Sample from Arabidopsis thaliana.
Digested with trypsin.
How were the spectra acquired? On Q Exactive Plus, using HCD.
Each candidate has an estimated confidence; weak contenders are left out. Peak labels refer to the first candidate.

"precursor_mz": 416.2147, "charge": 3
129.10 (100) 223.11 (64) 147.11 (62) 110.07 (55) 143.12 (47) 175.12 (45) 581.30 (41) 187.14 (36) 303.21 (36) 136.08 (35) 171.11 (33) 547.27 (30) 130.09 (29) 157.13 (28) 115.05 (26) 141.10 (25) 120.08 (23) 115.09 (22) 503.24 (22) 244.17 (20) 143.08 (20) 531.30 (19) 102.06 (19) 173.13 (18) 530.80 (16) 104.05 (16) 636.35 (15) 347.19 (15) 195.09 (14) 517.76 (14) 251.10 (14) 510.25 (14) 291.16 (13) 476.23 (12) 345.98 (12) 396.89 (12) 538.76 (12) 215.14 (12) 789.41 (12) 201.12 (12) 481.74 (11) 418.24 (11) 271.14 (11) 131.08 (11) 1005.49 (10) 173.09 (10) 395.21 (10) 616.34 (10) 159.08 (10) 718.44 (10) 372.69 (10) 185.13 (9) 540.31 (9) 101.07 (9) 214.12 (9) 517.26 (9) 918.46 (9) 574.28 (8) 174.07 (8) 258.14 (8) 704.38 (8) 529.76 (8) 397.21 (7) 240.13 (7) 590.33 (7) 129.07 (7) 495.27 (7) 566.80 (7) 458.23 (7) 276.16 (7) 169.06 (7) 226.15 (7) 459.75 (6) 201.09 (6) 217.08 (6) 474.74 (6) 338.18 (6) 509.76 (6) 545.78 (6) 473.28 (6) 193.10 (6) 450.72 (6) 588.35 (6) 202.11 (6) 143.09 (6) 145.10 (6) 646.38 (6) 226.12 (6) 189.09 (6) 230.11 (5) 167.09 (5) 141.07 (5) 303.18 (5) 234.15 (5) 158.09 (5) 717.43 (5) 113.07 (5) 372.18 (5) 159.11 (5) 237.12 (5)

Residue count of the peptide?
11 residues in total.

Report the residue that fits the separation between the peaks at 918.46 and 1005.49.
Between the peaks lies a gap of 87.03, matching serine (S), for which the residue mass is 87.03.

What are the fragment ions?
147.11: y1 | 276.16: y2 | 347.19: y3 | 476.23: y4 | 547.27: y5 | 789.41: y6 | 395.21: y6++ | 918.46: y7 | 1005.49: y8 | 503.24: y8++ | 538.76: y9++ | 574.28: y10++ | 171.11: b2 | 458.23: b5 | 450.72: b8++ | 129.10: y1-H2O | 130.09: y1-NH3 | 258.14: y2-H2O | 529.76: y9-H2O++ | 143.12: a2 | 230.11: internal AAS | 102.06: imm. E

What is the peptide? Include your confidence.
VAASEK(+114.04)AEAEK
Match confidence: secure, 99%

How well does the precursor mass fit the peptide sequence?
Calculation gives m/z 416.2140, hence an error of +1.7 ppm.

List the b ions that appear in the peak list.
b2, b5 and b8.

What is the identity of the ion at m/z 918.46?
What appears at m/z 918.46 is y7, namely the last 7 residues (EKAEAEK), charge 1+.